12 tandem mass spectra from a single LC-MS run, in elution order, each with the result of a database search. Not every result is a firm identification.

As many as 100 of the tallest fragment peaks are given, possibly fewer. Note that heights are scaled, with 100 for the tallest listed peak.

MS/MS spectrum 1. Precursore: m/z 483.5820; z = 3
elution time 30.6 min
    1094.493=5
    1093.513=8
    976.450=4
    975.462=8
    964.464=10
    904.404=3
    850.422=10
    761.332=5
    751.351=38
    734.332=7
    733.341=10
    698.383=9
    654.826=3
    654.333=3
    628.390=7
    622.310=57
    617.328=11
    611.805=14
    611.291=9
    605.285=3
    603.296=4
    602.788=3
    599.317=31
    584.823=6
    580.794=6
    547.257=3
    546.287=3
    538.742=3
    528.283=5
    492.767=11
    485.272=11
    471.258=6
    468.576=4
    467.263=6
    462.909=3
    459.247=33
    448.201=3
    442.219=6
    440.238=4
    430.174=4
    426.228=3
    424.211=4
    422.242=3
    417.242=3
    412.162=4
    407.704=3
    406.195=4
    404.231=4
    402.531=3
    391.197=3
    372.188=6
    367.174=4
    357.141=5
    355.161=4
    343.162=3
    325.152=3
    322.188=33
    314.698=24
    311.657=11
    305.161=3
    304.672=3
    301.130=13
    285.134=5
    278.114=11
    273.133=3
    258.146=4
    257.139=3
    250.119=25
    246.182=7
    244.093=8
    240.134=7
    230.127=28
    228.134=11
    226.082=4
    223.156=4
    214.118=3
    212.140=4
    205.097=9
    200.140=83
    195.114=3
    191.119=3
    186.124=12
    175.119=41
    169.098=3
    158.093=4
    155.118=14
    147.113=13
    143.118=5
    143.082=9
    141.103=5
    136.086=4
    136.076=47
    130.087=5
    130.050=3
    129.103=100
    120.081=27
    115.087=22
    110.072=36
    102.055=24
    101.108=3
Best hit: (+57.02)-GLKENVEYHFR, leaning
Peaks accounted for: Imm-K (101.108) | Imm-E (102.055) | Imm-H (110.072) | Imm-F (120.081) | Imm-Y (136.076) | y1-NH3 (158.093) | y1 (175.119) | internal NV-CO (186.124) | a2 (200.140) | internal NV (214.118) | internal EN-H2O (226.082) | b2 (228.134) | y3++ (230.127) | internal KE-H2O (240.134) | internal EN (244.093) | internal HF-CO (257.139) | internal KE (258.146) | internal YH-CO (273.133) | internal HF (285.134) | internal YH (301.130) | y2-NH3 (305.161) | y4++ (311.657) | y2 (322.188) | internal ENV-H2O (325.152) | internal ENV (343.162) | y5-H2O++ (367.174) | internal KEN (372.188) | internal EYH-H2O (412.162) | internal EYH (430.174) | y3-NH3 (442.219) | internal YHF (448.201) | y3 (459.247) | b4-H2O (467.263) | internal KENV (471.258) | b4 (485.272) | y8-NH3++ (538.742) | y8++ (547.257) | b5 (599.317) | y9-NH3++ (602.788) | y4-NH3 (605.285) | y4 (622.310) | b6 (698.383) | y5-H2O (733.341) | y5-NH3 (734.332) | y5 (751.351) | y6 (850.422) | y7 (964.464) | y8 (1093.513)

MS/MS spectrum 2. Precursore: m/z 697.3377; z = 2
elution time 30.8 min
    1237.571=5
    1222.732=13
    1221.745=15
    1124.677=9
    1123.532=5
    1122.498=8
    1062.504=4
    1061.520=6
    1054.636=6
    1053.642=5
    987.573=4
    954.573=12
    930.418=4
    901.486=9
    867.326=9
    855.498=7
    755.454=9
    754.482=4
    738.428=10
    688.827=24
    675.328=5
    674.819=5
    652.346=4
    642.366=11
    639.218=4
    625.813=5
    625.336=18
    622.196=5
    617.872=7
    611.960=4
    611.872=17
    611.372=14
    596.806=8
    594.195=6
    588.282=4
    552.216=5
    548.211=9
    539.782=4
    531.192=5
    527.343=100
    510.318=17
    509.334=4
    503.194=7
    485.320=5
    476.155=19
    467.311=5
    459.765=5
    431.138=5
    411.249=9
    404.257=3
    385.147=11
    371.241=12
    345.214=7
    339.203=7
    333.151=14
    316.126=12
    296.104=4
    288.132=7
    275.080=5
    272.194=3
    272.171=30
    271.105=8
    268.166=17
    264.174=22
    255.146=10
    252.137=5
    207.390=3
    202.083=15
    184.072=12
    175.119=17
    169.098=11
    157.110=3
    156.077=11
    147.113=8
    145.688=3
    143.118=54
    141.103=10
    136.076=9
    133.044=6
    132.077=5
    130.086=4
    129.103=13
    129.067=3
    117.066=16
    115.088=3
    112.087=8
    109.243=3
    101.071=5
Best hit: (+57.02)-SGNC(+57.02)YLDVRPR, leaning
Peaks accounted for: Imm-R-NH3 (112.087) | a1 (117.066) | Imm-C(cam) (133.044) | Imm-Y (136.076) | y1-H2O (157.110) | y1 (175.119) | b2-H2O (184.072) | b2 (202.083) | y2-NH3 (255.146) | y2 (272.171) | internal NC(+57.02) (275.080) | a3 (288.132) | b3 (316.126) | y3-NH3 (411.249) | y7++ (459.765) | b4 (476.155) | y4-H2O (509.334) | y4-NH3 (510.318) | y4 (527.343) | y8++ (539.782) | internal C(+57.02)YLD (552.216) | y9-NH3++ (588.282) | y9++ (596.806) | b5-NH3 (622.196) | y5-NH3 (625.336) | b5 (639.218) | y5 (642.366) | parent-NH3++ (688.827) | y6-NH3 (738.428) | y6 (755.454) | b7 (867.326) | y7-NH3 (901.486) | y8-NH3 (1061.520) | b9 (1122.498)

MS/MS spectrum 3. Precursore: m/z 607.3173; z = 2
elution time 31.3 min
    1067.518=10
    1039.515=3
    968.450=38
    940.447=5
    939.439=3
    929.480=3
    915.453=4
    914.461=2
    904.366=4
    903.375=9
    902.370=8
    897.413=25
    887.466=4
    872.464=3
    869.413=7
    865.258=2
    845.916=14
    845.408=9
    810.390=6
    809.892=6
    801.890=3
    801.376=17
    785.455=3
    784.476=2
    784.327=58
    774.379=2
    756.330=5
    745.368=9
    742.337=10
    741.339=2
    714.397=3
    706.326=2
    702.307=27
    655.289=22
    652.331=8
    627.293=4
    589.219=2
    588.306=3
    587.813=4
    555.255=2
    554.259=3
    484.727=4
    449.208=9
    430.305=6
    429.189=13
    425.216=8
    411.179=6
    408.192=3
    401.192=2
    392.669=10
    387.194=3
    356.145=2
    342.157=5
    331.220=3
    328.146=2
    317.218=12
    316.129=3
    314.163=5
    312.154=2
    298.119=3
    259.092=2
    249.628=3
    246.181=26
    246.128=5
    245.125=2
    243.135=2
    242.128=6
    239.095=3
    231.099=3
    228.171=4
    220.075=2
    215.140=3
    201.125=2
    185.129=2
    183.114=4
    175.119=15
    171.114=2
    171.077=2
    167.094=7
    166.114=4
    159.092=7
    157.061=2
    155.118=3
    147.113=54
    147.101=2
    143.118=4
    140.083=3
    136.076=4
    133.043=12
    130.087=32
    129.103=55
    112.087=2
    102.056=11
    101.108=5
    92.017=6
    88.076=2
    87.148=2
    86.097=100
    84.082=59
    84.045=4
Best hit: (+57.02)-HFSPEEIAVK, doubtful; alternatively H(+57.02)FSPEEIAVK, doubtful
These differ only in where the modification sits.
Peaks accounted for for the first candidate: Imm-E-H2O (84.045) | Imm-K-NH3 (84.082) | Imm-L/I (86.097) | Imm-K (101.108) | Imm-E (102.056) | y1-H2O (129.103) | y1-NH3 (130.087) | internal AV-CO (143.118) | y1 (147.113) | a1 (167.094) | internal AV (171.114) | internal IA (185.129) | internal EI-CO (215.140) | y2-H2O (228.171) | internal EE-CO (231.099) | internal EI (243.135) | y2 (246.181) | internal EE (259.092) | a2 (314.163) | y3 (317.218) | b5++ (328.146) | b2 (342.157) | internal PEE (356.145) | b6++ (392.669) | a3 (401.192) | b3-H2O (411.179) | b3 (429.189) | y4 (430.305) | b7++ (449.208) | b8++ (484.727) | a5 (627.293) | b5 (655.289) | a6 (756.330) | b6 (784.327) | a7 (869.413) | y8 (872.464) | b7 (897.413) | b8 (968.450) | b9 (1067.518)

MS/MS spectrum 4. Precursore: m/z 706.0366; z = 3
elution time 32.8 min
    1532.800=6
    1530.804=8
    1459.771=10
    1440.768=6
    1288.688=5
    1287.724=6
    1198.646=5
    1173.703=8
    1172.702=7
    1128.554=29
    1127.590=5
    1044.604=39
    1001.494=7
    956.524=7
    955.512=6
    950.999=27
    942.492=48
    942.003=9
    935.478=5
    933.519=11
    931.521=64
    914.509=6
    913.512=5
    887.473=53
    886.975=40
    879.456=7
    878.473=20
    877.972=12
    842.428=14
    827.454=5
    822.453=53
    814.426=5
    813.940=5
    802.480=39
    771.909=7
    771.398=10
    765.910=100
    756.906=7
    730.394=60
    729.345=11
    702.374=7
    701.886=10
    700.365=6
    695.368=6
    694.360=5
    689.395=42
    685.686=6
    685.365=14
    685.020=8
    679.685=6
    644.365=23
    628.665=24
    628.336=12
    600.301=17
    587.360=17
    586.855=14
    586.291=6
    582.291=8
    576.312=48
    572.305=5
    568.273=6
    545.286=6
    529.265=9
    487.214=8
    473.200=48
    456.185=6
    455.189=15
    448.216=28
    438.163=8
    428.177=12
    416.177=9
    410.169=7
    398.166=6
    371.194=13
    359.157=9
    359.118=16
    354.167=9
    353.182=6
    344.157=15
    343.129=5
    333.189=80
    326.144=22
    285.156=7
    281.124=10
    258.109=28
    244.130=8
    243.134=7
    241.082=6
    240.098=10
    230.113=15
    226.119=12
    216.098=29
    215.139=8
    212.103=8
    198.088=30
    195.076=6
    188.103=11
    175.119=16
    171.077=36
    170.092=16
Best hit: (+57.02)-GTQEIAGDDKIELIKDGTR, tentative
Peaks accounted for: y1 (175.119) | a2 (188.103) | b2-H2O (198.088) | internal TQ-H2O (212.103) | internal EI-CO (215.139) | b2 (216.098) | internal TQ (230.113) | internal QE-H2O (240.098) | internal EI (243.134) | internal DK (244.130) | internal QE (258.109) | b3-H2O (326.144) | y3 (333.189) | b3 (344.157) | internal QEI-H2O (353.182) | internal AGDD (359.118) | internal TQE (359.157) | internal QEI (371.194) | internal GDDK (416.177) | y4 (448.216) | b4-H2O (455.189) | b4 (473.200) | b5-H2O (568.273) | y5 (576.312) | y10++ (586.855) | y10++ isotope (587.360) | y11++ (644.365) | y6 (689.395) | parent-NH3+++ (700.365) | y12++ (701.886) | y13++ (730.394) | y14-H2O++ (756.906) | y14++ (765.910) | y7 (802.480) | y15-NH3++ (813.940) | y15++ (822.453) | y16-H2O++ (877.972) | y16-H2O++ isotope (878.473) | y16++ (886.975) | y16++ isotope (887.473) | y8-H2O (913.512) | y8 (931.521) | y17-H2O++ (942.003) | y17-NH3++ (942.492) | y17++ (950.999) | y9 (1044.604) | y10 (1172.702) | y10 isotope (1173.703) | y11 (1287.724) | y13 (1459.771) | y14 (1530.804)

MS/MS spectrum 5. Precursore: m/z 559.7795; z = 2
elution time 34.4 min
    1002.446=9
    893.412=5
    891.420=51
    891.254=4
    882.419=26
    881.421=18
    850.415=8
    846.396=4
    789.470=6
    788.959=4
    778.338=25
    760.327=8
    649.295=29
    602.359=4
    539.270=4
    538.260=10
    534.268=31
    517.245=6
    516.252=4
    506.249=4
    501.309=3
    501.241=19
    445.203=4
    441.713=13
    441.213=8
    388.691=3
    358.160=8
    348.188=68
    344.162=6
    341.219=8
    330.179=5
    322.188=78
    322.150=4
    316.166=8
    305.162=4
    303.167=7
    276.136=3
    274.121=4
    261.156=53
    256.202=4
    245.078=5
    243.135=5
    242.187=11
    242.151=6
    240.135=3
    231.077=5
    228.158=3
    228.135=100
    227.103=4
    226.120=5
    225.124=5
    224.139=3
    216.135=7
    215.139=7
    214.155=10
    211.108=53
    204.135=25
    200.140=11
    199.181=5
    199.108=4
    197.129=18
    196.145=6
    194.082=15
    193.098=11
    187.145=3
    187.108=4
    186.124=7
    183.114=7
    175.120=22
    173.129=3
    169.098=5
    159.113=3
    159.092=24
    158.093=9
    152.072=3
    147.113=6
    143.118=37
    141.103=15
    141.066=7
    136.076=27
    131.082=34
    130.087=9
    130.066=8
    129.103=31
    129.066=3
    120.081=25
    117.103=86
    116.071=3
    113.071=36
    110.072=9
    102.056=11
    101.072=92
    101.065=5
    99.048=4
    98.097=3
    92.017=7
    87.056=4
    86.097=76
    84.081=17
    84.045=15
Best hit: unidentified

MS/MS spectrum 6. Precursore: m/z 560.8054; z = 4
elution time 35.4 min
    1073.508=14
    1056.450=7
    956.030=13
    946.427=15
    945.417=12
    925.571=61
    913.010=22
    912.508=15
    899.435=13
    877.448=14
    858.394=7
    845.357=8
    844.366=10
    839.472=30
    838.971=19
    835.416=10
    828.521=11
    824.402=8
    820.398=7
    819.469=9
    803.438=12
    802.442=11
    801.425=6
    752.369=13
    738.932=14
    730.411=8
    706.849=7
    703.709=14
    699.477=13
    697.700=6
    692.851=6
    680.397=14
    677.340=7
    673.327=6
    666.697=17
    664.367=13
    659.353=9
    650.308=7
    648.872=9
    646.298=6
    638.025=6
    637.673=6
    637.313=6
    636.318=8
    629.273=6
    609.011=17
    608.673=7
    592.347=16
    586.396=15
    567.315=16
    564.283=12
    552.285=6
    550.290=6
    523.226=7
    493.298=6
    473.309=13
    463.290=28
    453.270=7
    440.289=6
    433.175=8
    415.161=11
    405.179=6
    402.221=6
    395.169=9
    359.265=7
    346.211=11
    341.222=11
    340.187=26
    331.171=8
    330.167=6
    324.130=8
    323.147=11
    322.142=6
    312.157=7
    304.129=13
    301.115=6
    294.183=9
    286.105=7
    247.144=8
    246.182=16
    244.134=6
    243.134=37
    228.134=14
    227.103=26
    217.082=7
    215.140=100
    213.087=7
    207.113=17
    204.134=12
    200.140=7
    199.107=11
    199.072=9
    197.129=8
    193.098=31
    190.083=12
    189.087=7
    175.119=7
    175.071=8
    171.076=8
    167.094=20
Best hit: IESSFAEH(+57.02)QTKPEILNLVK, tentative; alternatively IESSFAEHQTK(+57.02)PEILNLVK, doubtful
These differ only in where the modification sits.
Peaks accounted for for the first candidate: a2 (215.140) | b2 (243.134) | y2 (246.182) | internal SSF-H2O (304.129) | b3-H2O (312.157) | internal SSF (322.142) | b3 (330.167) | internal PEI (340.187) | y3 (359.265) | internal AEH(+57.02) (395.169) | internal LNLV (440.289) | internal PEIL (453.270) | y8++ (463.290) | y4 (473.309) | internal AEH(+57.02)Q (523.226) | internal PEILN (567.315) | y5 (586.396) | y15+++ (608.673) | y17+++ (666.697) | internal PEILNL (680.397) | y6 (699.477) | b12++ (706.849) | y12-NH3++ (730.411) | y12++ (738.932) | y7 (828.521) | y14++ (838.971) | y14++ isotope (839.472) | y15++ (912.508) | y15++ isotope (913.010) | y8 (925.571) | y16++ (956.030)

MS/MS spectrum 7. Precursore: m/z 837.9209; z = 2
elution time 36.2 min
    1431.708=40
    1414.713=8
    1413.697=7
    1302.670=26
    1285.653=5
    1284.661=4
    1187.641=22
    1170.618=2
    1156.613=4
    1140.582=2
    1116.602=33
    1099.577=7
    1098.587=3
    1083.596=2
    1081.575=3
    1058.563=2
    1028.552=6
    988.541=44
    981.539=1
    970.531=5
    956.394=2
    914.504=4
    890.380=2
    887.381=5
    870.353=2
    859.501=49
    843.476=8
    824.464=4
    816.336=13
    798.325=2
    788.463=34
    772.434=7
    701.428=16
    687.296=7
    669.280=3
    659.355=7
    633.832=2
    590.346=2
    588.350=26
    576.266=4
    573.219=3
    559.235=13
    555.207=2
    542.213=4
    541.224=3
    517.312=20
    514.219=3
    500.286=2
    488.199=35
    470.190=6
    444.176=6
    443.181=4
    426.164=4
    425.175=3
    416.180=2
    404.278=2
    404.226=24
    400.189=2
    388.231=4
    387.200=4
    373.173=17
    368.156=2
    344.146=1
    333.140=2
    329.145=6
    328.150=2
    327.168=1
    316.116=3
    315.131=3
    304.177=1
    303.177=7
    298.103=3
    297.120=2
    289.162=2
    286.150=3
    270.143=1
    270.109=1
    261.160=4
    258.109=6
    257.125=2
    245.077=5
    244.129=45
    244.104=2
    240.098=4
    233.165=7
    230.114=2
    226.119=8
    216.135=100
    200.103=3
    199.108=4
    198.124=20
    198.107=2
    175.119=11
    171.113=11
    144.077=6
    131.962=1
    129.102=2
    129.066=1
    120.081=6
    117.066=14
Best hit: (+57.02)-SVEDAQEASLALTQR, tentative
Peaks accounted for: a1 (117.066) | y1 (175.119) | internal AQ (200.103) | a2 (216.135) | b2-H2O (226.119) | internal TQ (230.114) | internal QE-H2O (240.098) | b2 (244.129) | internal ED (245.077) | internal QE (258.109) | y2-NH3 (286.150) | internal EDA-H2O (298.103) | y2 (303.177) | internal DAQ (315.131) | internal EDA (316.116) | internal AQE (329.145) | internal VED (344.146) | b3 (373.173) | y3-NH3 (387.200) | y3 (404.226) | internal QEAS (416.180) | internal EDAQ (444.176) | b4-H2O (470.190) | b4 (488.199) | y4-NH3 (500.286) | y4 (517.312) | b5-H2O (541.224) | b5 (559.235) | y5 (588.350) | b6-H2O (669.280) | b6 (687.296) | y6 (701.428) | y7 (788.463) | b7-H2O (798.325) | b7 (816.336) | y8 (859.501) | b8-NH3 (870.353) | b8 (887.381) | b9-H2O (956.394) | y9-H2O (970.531) | y9 (988.541) | y10-H2O (1098.587) | y10-NH3 (1099.577) | y10 (1116.602) | y11-NH3 (1170.618) | y11 (1187.641) | y12-H2O (1284.661) | y12-NH3 (1285.653) | y12 (1302.670) | y13-H2O (1413.697) | y13-H2O isotope (1414.713) | y13 (1431.708)

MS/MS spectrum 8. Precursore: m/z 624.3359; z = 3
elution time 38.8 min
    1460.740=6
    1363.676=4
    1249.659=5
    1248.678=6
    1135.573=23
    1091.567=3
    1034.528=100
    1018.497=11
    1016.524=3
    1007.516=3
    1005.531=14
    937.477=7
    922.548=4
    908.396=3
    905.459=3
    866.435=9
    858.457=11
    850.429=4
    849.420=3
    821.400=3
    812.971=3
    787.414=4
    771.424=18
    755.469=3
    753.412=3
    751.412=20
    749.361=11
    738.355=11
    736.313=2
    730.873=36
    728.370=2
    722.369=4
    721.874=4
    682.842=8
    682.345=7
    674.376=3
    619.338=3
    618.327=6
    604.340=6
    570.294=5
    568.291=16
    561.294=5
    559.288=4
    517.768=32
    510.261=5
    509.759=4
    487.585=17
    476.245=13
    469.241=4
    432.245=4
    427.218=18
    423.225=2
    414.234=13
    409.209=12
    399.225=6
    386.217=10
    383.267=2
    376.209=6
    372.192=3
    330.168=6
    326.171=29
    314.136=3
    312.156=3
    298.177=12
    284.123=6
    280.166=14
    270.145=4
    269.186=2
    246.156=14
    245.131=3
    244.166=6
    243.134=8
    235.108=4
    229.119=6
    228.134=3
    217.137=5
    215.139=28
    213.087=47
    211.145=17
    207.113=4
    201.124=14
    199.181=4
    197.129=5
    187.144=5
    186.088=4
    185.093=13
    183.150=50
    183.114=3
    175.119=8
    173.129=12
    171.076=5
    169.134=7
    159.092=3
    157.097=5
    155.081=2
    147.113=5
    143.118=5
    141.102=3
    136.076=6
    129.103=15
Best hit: ISPLPDITPADFKTQ(+0.98)AR, confident
PTMs: deamidation on Q15; Formula: C84H135N21O27; Theoretical neutral mass: 1869.9836 Da; Precursor error: +1.2 ppm; Matched intensity: 67%; Bonds covered: 13 of 16
Peaks accounted for: internal SP-CO (157.097) | a2 (173.129) | y1 (175.119) | b2-H2O (183.114) | internal PL-CO (183.150) | internal SP (185.093) | internal IT-CO (187.144) | internal IT-H2O (197.129) | b2 (201.124) | internal PL (211.145) | internal PD (213.087) | internal IT (215.139) | internal DI (229.119) | y2 (246.156) | internal TPA (270.145) | b3-H2O (280.166) | internal PAD (284.123) | b3 (298.177) | internal DIT-H2O (312.156) | internal LPD (326.171) | internal DIT (330.168) | y6++ (376.209) | internal PLPD (423.225) | internal PDIT (427.218) | y8++ (469.241) | y4 (476.245) | y9++ (517.768) | y10-H2O++ (559.288) | y10++ (568.291) | y5 (604.340) | parent-H2O+++ (618.327) | y12++ (682.345) | y12++ isotope (682.842) | y13-H2O++ (721.874) | y13++ (730.873) | y6 (751.412) | y14++ (787.414) | y7 (866.435) | y8 (937.477) | y9-H2O (1016.524) | y9 (1034.528) | y10 (1135.573) | b12-H2O (1249.659) | y12 (1363.676) | y13 (1460.740)

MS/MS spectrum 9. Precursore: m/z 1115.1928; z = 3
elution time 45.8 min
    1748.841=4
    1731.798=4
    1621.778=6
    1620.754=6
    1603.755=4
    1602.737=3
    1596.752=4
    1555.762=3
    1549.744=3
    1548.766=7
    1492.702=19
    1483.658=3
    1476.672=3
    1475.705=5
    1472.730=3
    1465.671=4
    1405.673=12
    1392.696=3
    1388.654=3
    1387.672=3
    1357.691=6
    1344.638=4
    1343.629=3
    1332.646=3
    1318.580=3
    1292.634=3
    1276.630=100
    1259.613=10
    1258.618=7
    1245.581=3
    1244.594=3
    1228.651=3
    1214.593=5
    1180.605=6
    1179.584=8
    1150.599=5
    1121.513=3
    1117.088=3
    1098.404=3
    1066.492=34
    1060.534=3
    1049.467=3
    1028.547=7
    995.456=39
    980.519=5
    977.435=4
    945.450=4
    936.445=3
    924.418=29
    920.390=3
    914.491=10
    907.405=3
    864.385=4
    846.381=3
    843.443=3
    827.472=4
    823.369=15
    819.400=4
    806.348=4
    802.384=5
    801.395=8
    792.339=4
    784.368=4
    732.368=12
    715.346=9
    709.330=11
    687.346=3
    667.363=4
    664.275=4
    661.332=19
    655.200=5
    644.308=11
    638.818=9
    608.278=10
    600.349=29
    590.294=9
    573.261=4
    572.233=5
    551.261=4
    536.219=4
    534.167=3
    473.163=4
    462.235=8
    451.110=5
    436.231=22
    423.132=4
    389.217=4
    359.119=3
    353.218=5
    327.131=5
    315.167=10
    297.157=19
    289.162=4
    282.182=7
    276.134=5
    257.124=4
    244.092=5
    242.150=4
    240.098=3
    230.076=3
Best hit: (+57.02)-GSLFQAASLQDC(+57.02)FLQQSEPLAATNTGDFNR, tentative
Peaks accounted for: internal LQ (242.150) | internal QD (244.092) | internal QQ (257.124) | y4++ (276.134) | internal PLA (282.182) | y2 (289.162) | b3-H2O (297.157) | b3 (315.167) | internal PLAA (353.218) | internal LFQ (389.217) | internal DC(+57.02)F (423.132) | y3 (436.231) | b4 (462.235) | internal DC(+57.02)FL (536.219) | y4 (551.261) | b5 (590.294) | y5 (608.278) | y12++ (638.818) | b6-NH3 (644.308) | b6 (661.332) | y6 (709.330) | b7-NH3 (715.346) | b7 (732.368) | b8-H2O (801.395) | y7-NH3 (806.348) | b8 (819.400) | y7 (823.369) | y8 (924.418) | y9 (995.456) | y10-NH3 (1049.467) | b10 (1060.534) | y10 (1066.492) | y11 (1179.584) | y12-H2O (1258.618) | y12-NH3 (1259.613) | y12 (1276.630) | b12-NH3 (1318.580) | y13-H2O (1387.672) | y13-NH3 (1388.654) | y13 (1405.673) | y14 (1492.702) | y15 (1620.754) | y16-NH3 (1731.798)

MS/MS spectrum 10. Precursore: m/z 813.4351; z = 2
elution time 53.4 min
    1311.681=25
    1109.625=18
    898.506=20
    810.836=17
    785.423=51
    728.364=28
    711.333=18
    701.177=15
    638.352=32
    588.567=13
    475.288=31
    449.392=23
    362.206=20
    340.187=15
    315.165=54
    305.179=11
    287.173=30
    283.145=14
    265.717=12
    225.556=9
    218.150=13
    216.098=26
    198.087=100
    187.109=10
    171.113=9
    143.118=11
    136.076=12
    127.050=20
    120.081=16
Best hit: (+43.01)-TAVADNLLFYLGSAK, fairly confident
PTMs: carbamylation on the N-terminus; Formula: C74H116N18O23; Theoretical neutral mass: 1624.8461 Da; Precursor error: +5.9 ppm; Matched intensity: 75%; Bonds covered: 9 of 14
Peaks accounted for: Imm-F (120.081) | Imm-Y (136.076) | internal AV-CO (143.118) | internal AV (171.113) | b2-H2O (198.087) | b2 (216.098) | y2 (218.150) | a3 (287.173) | y3 (305.179) | b3 (315.165) | y4 (362.206) | y5 (475.288) | y6 (638.352) | b7-NH3 (711.333) | b7 (728.364) | y7 (785.423) | y8 (898.506) | y12 (1311.681)

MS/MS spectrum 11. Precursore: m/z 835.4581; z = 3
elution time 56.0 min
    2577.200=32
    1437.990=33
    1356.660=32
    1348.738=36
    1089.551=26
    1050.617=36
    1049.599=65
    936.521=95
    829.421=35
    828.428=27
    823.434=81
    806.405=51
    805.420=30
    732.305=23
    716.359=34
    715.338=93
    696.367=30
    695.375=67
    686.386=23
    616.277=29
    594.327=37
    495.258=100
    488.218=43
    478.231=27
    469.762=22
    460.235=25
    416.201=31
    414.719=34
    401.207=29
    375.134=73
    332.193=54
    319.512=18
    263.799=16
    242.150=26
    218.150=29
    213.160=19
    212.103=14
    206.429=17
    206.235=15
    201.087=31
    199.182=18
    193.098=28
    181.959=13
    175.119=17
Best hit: (+43.01)-AEMLQVLQSLEAVLIQTVYNAK, leaning
Peaks accounted for: internal EA (201.087) | internal VL (213.160) | y2 (218.150) | internal LQ (242.150) | y3 (332.193) | b3 (375.134) | y4-NH3 (478.231) | b4 (488.218) | y4 (495.258) | y5 (594.327) | b5 (616.277) | y6 (695.375) | b6 (715.338) | y7-H2O (805.420) | y7-NH3 (806.405) | y7 (823.434) | b7 (828.428) | y8 (936.521) | y9 (1049.599) | y12 (1348.738)

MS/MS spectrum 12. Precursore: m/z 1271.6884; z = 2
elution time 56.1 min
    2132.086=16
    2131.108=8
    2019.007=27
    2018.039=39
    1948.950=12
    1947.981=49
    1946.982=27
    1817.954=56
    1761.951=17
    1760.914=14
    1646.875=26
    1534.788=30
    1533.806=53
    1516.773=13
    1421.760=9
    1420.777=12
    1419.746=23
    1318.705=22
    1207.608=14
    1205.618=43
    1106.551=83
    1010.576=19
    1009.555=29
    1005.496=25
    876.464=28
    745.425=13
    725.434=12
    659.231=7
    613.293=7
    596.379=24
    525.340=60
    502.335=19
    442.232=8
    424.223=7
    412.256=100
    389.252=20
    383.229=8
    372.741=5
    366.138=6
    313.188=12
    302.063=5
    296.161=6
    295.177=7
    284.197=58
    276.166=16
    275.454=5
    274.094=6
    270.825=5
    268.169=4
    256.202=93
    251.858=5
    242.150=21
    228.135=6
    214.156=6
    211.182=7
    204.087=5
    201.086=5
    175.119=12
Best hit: (+57.02)-LIQLAEGNLNTLVTEMNELLTR, leaning
Peaks accounted for: y1 (175.119) | internal AE (201.086) | internal IQ-CO (214.156) | internal NL (228.135) | internal IQ (242.150) | a2 (256.202) | y2 (276.166) | b2 (284.197) | internal QLA (313.188) | y3 (389.252) | b3 (412.256) | internal QLAE (442.232) | y4 (502.335) | b4 (525.340) | b5 (596.379) | y6 (745.425) | y7 (876.464) | y8 (1005.496) | b9 (1009.555) | y9 (1106.551) | y10 (1205.618) | y11 (1318.705) | y12 (1419.746) | y13-NH3 (1516.773) | y13 (1533.806) | y14 (1646.875) | y15 (1760.914) | y16 (1817.954) | y17 (1946.982) | y17 isotope (1947.981) | y18 (2018.039) | y19 (2131.108)

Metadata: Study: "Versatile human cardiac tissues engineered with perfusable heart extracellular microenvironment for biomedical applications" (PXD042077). The biological material was derived from Sus scrofa domesticus. Conditions of this sample: material: decellularized heart extracellular matrix hydrogel. Protease: trypsin. Tandem mass spectra were obtained on Q Exactive HF by means of HCD fragmentation.